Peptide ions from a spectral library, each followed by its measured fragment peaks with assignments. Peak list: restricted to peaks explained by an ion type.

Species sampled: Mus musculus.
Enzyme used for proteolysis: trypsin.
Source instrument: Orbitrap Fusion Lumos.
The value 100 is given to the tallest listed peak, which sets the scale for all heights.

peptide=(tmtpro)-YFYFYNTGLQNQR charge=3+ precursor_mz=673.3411
778.409/100 [b3]
136.075/94 [immonium Y]
615.346/83 [b2]
120.080/64 [immonium F]
715.384/52 [y6]
925.477/50 [b4]
468.277/50 [b1]
930.474/40 [y8]
750.414/28 [a3]
816.431/28 [y7]
545.279/24 [y4]
913.450/20 [y8-NH3]
897.482/18 [a4]
1093.537/15 [y9]
417.220/15 [y3]
587.351/15 [a2]
175.119/14 [y1]
658.363/14 [y5]
305.214/14 [intact tag]
440.282/14 [a1]
1076.513/12 [y9-NH3]
528.252/9 [y4-NH3]
400.194/8 [y3-NH3]
912.463/7 [y8-H2O]
278.113/6 [internal-YN]
1088.541/6 [b5]
698.357/5 [y6-NH3]
303.177/5 [y2]
1240.605/5 [y10]
216.098/5 [internal-NT]
Match confidence: 99%

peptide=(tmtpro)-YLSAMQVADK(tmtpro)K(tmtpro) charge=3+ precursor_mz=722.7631
305.214/100 [intact tag]
451.320/99 [y1]
468.278/81 [b1]
739.430/63 [b4]
668.393/52 [b3]
440.282/41 [a1]
998.530/40 [b6]
136.076/39 [immonium Y]
870.470/39 [b5]
581.362/24 [b2]
650.380/23 [b3-H2O]
1283.666/21 [b9]
1069.682/17 [y4]
Match confidence: 99%

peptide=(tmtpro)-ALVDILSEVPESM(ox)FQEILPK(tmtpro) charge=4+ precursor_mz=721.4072
548.372/100 [y2]
703.430/84 [b4]
816.514/48 [b5]
451.320/20 [y1]
929.598/13 [b6]
661.456/13 [y3]
489.335/12 [b2]
588.403/10 [b3]
998.619/10 [b7-H2O]
1127.661/7 [b8-H2O]
1016.630/7 [b7]
1145.672/6 [b8]
774.541/6 [y4]
376.251/6 [b1]
1244.740/5 [b9]
736.297/5 [internal-PESM(ox)FQ]
461.170/5 [internal-PESM(ox)]
608.238/4 [internal-PESM(ox)F]
217.082/4 [internal-SE]
314.134/3 [internal-PES]
305.214/3 [intact tag]
227.102/3 [internal-PE]
201.123/3 [internal-LS]
276.134/3 [internal-FQ]
903.582/2 [y5]
Match confidence: 99%